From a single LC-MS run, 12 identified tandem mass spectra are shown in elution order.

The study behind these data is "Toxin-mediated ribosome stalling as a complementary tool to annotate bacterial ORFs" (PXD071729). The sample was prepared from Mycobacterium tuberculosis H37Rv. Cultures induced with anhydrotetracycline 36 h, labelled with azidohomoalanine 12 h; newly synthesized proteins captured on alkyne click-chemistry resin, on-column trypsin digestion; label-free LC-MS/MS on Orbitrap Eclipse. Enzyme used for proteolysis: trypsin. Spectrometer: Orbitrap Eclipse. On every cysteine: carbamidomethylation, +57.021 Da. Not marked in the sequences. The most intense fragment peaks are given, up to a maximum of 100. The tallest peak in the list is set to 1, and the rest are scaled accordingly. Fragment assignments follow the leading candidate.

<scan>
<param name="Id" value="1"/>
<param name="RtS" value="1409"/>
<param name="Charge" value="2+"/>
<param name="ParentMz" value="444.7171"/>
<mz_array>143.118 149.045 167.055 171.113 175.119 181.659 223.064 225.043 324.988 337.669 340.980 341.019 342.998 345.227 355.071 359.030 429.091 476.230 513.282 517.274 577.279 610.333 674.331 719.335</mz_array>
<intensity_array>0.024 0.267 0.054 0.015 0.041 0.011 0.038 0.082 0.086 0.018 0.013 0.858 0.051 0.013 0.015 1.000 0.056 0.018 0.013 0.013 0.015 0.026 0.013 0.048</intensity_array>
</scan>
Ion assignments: 175.119 y1, 337.669 y6^2+, 476.230 y4, 513.282 y5-CH4SO, 577.279 y5, 610.333 y6-CH4SO, 674.331 y6
Peptide matches:
* VDPTGPM(+15.99)R (prob. 90%)
Monoisotopic mass: 887.4171 Da | Taxon: Mycobacterium tuberculosis

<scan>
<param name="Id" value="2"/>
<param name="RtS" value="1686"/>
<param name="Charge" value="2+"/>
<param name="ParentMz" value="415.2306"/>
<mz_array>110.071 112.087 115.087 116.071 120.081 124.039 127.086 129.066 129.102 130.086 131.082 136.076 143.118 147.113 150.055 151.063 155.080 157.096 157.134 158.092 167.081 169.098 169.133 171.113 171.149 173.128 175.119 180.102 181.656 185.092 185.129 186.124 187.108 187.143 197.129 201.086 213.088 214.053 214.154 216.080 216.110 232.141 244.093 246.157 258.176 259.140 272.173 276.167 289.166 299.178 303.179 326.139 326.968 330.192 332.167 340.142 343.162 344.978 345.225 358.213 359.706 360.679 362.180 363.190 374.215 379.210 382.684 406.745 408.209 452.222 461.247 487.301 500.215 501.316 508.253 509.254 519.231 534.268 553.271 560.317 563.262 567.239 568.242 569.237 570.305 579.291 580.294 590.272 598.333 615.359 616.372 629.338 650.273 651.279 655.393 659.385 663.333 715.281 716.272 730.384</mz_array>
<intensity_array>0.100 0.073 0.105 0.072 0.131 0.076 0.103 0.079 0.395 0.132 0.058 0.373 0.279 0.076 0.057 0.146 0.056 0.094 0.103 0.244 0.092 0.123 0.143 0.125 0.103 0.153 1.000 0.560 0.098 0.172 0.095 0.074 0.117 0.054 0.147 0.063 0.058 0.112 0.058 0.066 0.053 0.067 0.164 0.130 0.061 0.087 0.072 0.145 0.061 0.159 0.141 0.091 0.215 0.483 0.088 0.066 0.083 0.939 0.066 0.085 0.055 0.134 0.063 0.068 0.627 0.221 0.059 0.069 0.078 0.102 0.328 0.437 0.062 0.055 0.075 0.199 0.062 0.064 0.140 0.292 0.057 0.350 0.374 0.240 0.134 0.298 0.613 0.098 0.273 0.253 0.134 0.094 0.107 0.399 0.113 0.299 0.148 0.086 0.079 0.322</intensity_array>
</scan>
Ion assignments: 112.087 imm. R-NH3, 158.092 y1-NH3, 175.119 y1, 187.108 a2, 232.141 y2, 303.179 y3, 326.139 b3-NH3, 343.162 b3, 374.215 y4, 487.301 y5, 598.333 y6-NH3, 615.359 y6, 730.384 y7
Peptide matches:
* VDQLAAGR (prob. 99%)
Monoisotopic mass: 828.4454 Da | Taxon: Mycobacterium tuberculosis

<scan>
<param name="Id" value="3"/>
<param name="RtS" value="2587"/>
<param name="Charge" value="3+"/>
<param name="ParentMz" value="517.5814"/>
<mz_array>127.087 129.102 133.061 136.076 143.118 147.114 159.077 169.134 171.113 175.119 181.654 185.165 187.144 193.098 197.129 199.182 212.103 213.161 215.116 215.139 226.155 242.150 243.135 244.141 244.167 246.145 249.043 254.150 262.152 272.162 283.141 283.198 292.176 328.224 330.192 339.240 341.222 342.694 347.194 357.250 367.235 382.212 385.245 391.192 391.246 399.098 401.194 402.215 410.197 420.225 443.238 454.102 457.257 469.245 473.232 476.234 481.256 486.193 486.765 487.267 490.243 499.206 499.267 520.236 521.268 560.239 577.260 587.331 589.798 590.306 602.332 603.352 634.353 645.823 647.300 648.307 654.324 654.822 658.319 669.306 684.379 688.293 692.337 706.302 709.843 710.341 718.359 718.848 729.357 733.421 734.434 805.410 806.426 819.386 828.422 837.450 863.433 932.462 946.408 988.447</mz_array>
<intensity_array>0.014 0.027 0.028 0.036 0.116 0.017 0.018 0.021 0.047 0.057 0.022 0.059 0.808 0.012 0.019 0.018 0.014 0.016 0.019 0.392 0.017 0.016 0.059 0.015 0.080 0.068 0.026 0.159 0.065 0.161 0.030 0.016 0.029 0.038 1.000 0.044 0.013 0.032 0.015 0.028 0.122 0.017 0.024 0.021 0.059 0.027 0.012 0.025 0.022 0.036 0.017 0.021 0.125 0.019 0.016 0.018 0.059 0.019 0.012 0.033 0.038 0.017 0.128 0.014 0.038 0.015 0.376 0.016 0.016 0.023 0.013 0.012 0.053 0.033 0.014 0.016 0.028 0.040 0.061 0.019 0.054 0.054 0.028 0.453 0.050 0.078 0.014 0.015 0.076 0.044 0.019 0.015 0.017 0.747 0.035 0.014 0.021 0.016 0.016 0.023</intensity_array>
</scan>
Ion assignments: 129.102 y1-H2O, 136.076 imm. Y, 143.118 a2, 147.114 y1, 171.113 b2, 226.155 y2-H2O, 242.150 b3, 244.167 y2, 382.212 b5-H2O, 473.232 y4, 658.319 y6, 729.357 y7, 828.422 y8, 988.447 y9
Peptide matches:
* AVAASYCVAGQNDPK (prob. 90%)
Monoisotopic mass: 1549.7195 Da | Taxon: Mycobacterium tuberculosis
Probable co-eluting peptide: TLLEGEESR, charge 2, m/z 517.26; its peaks: 175.119 y1, 215.139 b2, 262.152 y2, 328.224 b3, 391.192 y3, 520.236 y4, 577.260 y5, 706.302 y6, 819.386 y7

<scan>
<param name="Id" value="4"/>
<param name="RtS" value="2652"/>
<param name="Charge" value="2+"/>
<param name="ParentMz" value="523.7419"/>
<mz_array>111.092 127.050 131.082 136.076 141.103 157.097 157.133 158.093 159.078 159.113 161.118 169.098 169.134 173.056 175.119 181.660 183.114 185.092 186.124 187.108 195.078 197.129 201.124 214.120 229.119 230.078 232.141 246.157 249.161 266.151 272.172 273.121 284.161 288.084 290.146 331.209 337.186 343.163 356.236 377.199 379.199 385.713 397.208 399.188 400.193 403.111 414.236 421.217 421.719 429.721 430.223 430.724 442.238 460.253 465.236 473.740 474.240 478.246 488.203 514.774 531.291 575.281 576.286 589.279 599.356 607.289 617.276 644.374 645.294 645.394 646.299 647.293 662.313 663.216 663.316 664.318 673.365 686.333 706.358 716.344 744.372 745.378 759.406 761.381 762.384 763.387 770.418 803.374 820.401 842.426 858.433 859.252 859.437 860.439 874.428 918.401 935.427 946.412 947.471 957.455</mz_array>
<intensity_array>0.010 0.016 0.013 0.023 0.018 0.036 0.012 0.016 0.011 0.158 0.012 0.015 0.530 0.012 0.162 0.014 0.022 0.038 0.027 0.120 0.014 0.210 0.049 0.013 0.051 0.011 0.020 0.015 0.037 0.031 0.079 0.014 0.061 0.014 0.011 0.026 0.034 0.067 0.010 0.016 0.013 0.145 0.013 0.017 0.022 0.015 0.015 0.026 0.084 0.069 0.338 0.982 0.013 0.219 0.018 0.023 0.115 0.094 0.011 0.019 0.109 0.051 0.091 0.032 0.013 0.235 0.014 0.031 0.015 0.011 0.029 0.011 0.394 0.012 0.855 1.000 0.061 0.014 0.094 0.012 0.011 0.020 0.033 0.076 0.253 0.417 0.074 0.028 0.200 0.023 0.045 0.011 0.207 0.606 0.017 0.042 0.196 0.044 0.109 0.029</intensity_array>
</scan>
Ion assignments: 158.093 y1-NH3, 173.056 b2, 175.119 y1, 232.141 y2, 266.151 y5^2+, 288.084 b3, 331.209 y3, 403.111 b4, 442.238 y4-H2O, 460.253 y4, 531.291 y5, 644.374 y6, 759.406 y7, 874.428 y8
Peptide matches:
* GDDDLAEVGR (prob. 90%)
Monoisotopic mass: 1045.4676 Da | Taxon: Mycobacterium tuberculosis
Probable co-eluting peptide: VSPVSDGLDR, charge 2, m/z 522.77; its peaks: 187.108 b2, 284.161 b3, 290.146 y2, 575.281 y5, 662.313 y6, 761.381 y7, 858.433 y8

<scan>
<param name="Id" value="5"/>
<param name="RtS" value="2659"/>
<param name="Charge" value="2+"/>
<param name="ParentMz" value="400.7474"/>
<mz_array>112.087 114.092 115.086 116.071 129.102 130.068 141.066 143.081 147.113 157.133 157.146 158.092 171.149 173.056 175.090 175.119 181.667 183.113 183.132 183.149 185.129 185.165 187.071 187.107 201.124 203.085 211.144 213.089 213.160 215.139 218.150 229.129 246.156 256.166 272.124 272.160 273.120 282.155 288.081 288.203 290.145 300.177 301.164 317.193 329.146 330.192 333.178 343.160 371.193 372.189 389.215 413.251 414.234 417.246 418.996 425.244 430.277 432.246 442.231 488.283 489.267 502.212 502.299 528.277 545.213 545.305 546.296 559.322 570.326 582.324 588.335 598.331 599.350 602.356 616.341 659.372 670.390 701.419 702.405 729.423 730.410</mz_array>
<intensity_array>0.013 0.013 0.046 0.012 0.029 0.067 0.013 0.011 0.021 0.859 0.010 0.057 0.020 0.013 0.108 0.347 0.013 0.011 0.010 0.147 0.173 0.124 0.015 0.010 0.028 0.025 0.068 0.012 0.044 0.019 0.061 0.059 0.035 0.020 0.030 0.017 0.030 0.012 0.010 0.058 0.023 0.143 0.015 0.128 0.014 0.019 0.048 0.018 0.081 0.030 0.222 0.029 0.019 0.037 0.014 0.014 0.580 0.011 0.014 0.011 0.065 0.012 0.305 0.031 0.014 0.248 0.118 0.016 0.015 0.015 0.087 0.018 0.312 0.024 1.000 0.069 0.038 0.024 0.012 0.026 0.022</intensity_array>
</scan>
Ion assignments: 129.102 y1-H2O, 147.113 y1, 185.165 a2, 201.124 y2-NH3, 213.160 b2, 218.150 y2, 333.178 y3, 414.234 y4-H2O, 432.246 y4, 489.267 y5, 570.326 y6-H2O, 588.335 y6, 701.419 y7
Peptide matches:
* VLVGVDAK (prob. 90%)
Monoisotopic mass: 799.4804 Da | Taxon: Mycobacterium tuberculosis
Probable co-eluting peptide: MAPLVDR, charge 2, m/z 401.22; its peaks: 175.119 y1, 203.085 b2, 290.145 y2, 389.215 y3, 502.299 y4, 599.350 y5, 670.390 y6

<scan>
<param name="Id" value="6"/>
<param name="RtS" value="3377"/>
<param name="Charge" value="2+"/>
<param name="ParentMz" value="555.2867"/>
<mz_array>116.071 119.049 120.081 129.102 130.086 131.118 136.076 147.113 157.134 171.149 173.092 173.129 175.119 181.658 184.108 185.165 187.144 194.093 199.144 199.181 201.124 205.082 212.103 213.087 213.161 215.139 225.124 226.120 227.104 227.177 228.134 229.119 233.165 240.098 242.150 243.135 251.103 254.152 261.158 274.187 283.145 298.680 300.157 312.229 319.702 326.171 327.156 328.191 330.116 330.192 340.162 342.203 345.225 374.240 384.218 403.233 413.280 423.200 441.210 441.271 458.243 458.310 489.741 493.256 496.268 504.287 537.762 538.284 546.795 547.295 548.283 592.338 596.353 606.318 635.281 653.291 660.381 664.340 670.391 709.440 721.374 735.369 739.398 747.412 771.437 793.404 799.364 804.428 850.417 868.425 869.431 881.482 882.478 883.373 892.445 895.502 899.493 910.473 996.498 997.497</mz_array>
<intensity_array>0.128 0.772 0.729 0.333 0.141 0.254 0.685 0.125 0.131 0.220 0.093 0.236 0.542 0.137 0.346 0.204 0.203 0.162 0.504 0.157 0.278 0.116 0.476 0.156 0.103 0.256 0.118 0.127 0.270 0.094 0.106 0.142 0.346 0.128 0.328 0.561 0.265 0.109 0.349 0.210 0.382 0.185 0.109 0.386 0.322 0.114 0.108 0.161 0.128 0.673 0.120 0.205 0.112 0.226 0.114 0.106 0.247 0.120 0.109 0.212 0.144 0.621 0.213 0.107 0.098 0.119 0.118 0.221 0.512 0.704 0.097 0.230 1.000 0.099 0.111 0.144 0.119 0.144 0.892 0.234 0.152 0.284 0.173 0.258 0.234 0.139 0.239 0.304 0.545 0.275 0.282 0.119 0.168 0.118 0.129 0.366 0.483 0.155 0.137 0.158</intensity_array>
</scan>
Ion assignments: 120.081 imm. F, 129.102 y1-H2O, 130.086 y1-NH3, 147.113 y1, 225.124 b2-NH3, 242.150 b2, 261.158 y2, 374.240 y3, 489.741 y8-H2O^2+, 504.287 y4-NH3, 592.338 y5, 804.428 y7-CH4SO, 850.417 y7-H2O, 868.425 y7, 869.431 y7 isotope
Peptide matches:
* LQEM(+15.99)AFLNK (prob. 90%)
Monoisotopic mass: 1108.5587 Da | Taxon: Mycobacterium tuberculosis
Probable co-eluting peptide: LTGELPPGAVR, charge 2, m/z 555.32; its peaks: 175.119 y1, 215.139 b2, 274.187 y2, 345.225 y3, 596.353 y6, 709.440 y7, 895.502 y9

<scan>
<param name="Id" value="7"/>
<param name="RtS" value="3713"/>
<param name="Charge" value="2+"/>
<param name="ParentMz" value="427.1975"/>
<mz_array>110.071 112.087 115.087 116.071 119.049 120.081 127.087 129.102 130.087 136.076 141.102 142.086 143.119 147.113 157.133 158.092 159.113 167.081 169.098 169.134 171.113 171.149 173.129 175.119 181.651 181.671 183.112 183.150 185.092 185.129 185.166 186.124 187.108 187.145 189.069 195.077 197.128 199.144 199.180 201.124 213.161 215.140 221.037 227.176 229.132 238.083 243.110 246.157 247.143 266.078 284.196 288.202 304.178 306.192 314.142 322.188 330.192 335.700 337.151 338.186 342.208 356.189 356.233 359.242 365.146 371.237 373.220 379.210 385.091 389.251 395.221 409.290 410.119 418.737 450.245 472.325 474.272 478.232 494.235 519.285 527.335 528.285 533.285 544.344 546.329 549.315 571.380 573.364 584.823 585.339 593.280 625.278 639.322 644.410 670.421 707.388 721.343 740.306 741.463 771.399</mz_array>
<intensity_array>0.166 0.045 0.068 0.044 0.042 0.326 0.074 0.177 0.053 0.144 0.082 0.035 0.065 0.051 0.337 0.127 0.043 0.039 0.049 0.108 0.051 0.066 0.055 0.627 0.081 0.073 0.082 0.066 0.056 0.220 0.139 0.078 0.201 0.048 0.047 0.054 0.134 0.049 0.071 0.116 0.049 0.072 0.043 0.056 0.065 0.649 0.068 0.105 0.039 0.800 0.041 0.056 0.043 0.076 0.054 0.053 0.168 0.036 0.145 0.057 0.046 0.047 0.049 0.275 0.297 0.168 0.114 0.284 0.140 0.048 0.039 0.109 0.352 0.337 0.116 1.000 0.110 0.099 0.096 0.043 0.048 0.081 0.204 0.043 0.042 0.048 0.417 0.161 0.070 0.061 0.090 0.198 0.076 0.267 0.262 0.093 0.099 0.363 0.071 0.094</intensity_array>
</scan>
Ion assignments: 112.087 imm. R-NH3, 120.081 imm. F, 158.092 y1-NH3, 175.119 y1, 201.124 a2, 304.178 y2-H2O, 322.188 y2, 379.210 y3, 494.235 y4, 625.278 y5, 740.306 y6
Peptide matches:
* IDMDGFR (prob. 99%)
Monoisotopic mass: 852.3800 Da | Taxon: Mycobacterium tuberculosis

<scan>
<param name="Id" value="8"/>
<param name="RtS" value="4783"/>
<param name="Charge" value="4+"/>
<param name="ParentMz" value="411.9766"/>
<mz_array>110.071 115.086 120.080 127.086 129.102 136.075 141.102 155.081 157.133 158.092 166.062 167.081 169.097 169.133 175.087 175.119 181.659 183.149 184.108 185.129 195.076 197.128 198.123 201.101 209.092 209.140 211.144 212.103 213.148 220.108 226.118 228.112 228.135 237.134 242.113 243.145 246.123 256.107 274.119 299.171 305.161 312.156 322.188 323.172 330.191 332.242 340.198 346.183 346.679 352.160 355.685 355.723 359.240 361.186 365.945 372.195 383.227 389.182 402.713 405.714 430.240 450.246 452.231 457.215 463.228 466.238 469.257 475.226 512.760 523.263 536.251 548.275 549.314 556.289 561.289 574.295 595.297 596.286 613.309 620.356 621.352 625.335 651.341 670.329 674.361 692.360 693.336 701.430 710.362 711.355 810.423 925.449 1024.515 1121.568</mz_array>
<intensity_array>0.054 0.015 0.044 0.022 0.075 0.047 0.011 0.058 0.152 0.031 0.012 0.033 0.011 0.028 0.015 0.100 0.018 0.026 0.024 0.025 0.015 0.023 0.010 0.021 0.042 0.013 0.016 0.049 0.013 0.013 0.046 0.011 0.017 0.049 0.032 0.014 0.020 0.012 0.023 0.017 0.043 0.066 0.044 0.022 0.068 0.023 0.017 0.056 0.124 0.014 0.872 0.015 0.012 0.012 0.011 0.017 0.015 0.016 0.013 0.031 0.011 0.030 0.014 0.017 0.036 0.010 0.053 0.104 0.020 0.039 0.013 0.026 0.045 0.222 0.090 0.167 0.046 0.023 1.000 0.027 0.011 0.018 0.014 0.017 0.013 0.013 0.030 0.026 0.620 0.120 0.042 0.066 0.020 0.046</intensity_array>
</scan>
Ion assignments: 110.071 imm. H, 157.133 a2, 158.092 y1-NH3, 175.119 y1, 185.129 b2, 312.156 int PVD, 340.198 int PNK, 346.183 y3, 352.160 int DVH, 365.945 y13^4+, 405.714 y7^2+, 457.215 y4-H2O, 463.228 y8^2+, 475.226 y4, 512.760 y9^2+, 556.289 y5-H2O, 561.289 y10^2+, 574.295 y5, 625.335 y11^2+, 693.336 y6-H2O, 711.355 y6, 810.423 y7, 925.449 y8, 1024.515 y9, 1121.568 y10
Peptide matches:
* ALPNKPVDVHVEGNR (prob. 99%)
Monoisotopic mass: 1643.8744 Da | Taxon: Mycobacterium tuberculosis

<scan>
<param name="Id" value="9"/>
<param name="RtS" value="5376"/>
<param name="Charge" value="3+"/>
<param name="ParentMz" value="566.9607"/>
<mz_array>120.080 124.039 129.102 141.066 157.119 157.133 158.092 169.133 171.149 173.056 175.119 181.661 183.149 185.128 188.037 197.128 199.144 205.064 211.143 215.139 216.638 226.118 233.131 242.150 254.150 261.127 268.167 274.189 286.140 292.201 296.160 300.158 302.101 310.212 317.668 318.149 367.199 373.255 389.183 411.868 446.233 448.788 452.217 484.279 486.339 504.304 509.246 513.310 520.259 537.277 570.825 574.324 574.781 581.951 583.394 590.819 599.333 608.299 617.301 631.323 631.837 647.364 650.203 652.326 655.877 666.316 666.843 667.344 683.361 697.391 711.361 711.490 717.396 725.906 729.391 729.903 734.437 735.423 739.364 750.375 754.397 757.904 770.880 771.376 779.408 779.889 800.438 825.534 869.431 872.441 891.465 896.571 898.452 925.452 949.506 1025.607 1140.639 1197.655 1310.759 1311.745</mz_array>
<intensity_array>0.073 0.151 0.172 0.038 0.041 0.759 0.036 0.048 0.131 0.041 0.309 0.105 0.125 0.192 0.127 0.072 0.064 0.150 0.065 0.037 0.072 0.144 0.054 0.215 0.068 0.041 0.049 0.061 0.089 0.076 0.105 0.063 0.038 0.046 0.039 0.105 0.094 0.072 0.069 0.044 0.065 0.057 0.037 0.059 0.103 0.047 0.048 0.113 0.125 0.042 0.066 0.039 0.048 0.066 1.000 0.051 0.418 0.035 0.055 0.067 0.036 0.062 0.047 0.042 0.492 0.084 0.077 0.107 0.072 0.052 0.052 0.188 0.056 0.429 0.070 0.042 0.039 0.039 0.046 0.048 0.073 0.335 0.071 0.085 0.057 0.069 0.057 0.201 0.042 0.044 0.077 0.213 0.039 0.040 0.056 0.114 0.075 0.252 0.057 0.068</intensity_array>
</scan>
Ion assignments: 158.092 y1-NH3, 175.119 y1, 197.128 a2, 268.167 a3, 296.160 b3, 367.199 b4, 446.233 y8^2+, 574.781 y11^2+, 631.323 y12^2+, 666.843 y13^2+, 667.344 y13^2+ isotope, 683.361 y6, 754.397 y7, 891.465 y8
Peptide matches:
* (-17.03)-QIAAALDAAHANGVTHR (prob. 90%)
Monoisotopic mass: 1697.8598 Da | Taxon: Mycobacterium tuberculosis
Probable co-eluting peptide: ALGM(+15.99)LGDEANKPLVVR, charge 3, m/z 566.98; its peaks: 185.128 b2, 242.150 b3, 274.189 y2, 373.255 y3, 389.183 b4, 486.339 y4, 583.394 y5, 711.490 y6, 825.534 y7, 896.571 y8, 1025.607 y9, 1140.639 y10, 1197.655 y11

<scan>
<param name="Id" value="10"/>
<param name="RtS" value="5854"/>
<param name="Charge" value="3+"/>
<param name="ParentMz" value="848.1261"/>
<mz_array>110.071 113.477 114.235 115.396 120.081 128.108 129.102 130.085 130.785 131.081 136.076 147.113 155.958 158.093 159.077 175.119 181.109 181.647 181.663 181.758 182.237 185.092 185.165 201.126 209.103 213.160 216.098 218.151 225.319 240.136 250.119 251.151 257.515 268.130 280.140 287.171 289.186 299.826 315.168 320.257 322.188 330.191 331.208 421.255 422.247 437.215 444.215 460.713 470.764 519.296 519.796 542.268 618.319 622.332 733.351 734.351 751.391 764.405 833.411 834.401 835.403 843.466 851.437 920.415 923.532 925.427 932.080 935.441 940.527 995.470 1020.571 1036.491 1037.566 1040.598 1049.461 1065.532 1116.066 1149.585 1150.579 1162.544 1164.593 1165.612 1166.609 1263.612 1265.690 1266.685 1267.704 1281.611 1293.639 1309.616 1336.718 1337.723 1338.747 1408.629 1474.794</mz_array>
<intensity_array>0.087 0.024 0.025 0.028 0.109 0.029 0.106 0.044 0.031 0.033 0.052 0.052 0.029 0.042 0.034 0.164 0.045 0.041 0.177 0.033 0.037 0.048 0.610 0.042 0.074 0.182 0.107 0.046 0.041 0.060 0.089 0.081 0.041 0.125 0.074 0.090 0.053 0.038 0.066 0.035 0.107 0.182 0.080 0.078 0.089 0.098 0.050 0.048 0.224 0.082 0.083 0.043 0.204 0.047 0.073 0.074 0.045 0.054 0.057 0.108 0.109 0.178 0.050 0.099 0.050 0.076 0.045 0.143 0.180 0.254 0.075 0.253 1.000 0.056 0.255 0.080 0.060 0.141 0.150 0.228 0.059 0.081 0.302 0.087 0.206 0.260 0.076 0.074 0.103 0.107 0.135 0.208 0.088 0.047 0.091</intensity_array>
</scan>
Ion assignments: 110.071 imm. H, 158.093 y1-NH3, 175.119 y1, 185.165 a2, 213.160 b2, 216.098 int TGG, 280.140 int AAH, 315.168 int VTGG, 330.191 y6^2+, 437.215 int HAVE, 470.764 y9^2+, 519.296 y10^2+, 519.796 y10^2+ isotope, 764.405 y15-NH3^2+, 843.466 y8, 940.527 y9, 1037.566 y10, 1149.585 y11-NH3, 1150.579 y11-NH3 isotope, 1165.612 y24^2+, 1166.609 y11, 1265.690 y12, 1266.685 y12 isotope, 1336.718 y13, 1337.723 y13 isotope
Peptide matches:
* IVTGGVESALAAHAVEPPPSTLAAQR (prob. 90%)
Monoisotopic mass: 2541.3551 Da | Taxon: Mycobacterium tuberculosis

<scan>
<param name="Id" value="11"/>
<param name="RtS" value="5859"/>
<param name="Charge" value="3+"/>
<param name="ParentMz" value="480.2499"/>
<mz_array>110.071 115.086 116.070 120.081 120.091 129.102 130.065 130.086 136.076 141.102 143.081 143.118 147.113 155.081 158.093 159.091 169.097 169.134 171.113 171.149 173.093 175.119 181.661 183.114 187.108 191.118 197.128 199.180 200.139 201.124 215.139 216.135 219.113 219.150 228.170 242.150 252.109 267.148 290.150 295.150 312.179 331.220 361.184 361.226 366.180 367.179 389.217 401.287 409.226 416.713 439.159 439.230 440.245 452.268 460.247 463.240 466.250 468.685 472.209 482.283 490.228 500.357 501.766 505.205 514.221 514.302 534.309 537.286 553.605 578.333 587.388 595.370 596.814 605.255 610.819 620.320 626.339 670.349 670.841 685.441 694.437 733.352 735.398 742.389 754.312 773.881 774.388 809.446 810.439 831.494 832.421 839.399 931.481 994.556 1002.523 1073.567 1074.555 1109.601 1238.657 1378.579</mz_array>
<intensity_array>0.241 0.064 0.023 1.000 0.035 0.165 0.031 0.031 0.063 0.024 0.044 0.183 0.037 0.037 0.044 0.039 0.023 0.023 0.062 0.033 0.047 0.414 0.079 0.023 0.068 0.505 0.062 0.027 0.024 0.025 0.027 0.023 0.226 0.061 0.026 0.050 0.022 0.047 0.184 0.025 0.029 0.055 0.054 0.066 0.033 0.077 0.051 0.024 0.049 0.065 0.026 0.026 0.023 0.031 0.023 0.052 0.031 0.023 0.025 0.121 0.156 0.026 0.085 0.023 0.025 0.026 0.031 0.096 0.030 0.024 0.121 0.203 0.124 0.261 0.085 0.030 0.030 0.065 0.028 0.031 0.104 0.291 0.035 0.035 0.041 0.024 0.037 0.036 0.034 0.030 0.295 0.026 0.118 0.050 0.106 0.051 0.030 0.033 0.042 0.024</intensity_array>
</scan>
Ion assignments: 115.086 int AA-CO, 120.081 imm. F, 143.081 int AA, 143.118 int AV-CO, 158.093 y1-NH3, 171.113 int AV, 175.119 y1, 191.118 a2, 219.113 b2, 228.170 int VK, 242.150 int AAV, 290.150 y2, 361.184 y3, 366.180 b3, 367.179 y6^2+, 389.217 int FAAV, 416.713 y7^2+, 466.250 y8^2+, 490.228 y4, 501.766 y9^2+, 537.286 y10^2+, 605.255 y5, 610.819 y11^2+, 733.352 y6, 832.421 y7, 931.481 y8, 1002.523 y9, 1073.567 y10
Peptide matches:
* AFFAAVVKDEADR (prob. 99%)
Monoisotopic mass: 1437.7252 Da | Taxon: Mycobacterium tuberculosis

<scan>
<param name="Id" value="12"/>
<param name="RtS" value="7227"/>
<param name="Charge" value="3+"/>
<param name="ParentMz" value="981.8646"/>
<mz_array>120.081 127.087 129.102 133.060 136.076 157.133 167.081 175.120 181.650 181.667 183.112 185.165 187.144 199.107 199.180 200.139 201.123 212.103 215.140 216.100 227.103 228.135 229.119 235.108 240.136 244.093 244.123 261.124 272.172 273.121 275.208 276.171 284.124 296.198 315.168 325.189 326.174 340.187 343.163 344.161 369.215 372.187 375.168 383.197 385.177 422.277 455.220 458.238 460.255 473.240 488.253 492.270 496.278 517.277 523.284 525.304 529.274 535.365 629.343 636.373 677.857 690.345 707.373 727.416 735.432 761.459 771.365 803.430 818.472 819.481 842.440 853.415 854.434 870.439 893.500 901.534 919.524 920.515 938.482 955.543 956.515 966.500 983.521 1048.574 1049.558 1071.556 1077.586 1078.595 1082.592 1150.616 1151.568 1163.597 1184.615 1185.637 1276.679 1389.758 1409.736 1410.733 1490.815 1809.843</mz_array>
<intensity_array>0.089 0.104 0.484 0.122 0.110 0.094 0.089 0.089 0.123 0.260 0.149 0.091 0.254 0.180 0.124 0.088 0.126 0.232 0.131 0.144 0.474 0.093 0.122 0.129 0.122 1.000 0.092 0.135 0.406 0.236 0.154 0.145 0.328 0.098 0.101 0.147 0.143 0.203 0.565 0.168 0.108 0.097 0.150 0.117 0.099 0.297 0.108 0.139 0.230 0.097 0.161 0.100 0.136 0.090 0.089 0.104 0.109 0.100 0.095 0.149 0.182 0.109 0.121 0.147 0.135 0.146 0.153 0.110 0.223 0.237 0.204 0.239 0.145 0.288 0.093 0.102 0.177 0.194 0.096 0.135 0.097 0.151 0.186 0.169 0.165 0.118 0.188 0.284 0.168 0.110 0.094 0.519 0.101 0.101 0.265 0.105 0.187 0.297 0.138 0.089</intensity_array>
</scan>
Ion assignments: 120.081 imm. F, 129.102 y1-H2O, 136.076 imm. Y, 261.124 b2, 273.121 int TNG, 275.208 y2, 284.124 int GPE, 315.168 int VTN, 325.189 int PNL, 326.174 int PEV, 340.187 int PEI, 372.187 int VTNG, 375.168 b3, 383.197 int GPEV, 422.277 y3, 460.255 a4, 488.253 b4, 535.365 y4, 761.459 y6, 771.365 b7, 818.472 y7, 842.440 a8, 853.415 b8-NH3, 870.439 b8, 919.524 y8, 966.500 b9-NH3, 983.521 b9, 1048.574 y9, 1078.595 y20-NH3^2+, 1082.592 b10, 1163.597 y10, 1276.679 y11, 1389.758 y12, 1490.815 y13
Peptide matches:
* YPNLGPEVLVTNGVTLIDETGPEIFKK (prob. 99%)
Monoisotopic mass: 2942.5641 Da | Taxon: Mycobacterium tuberculosis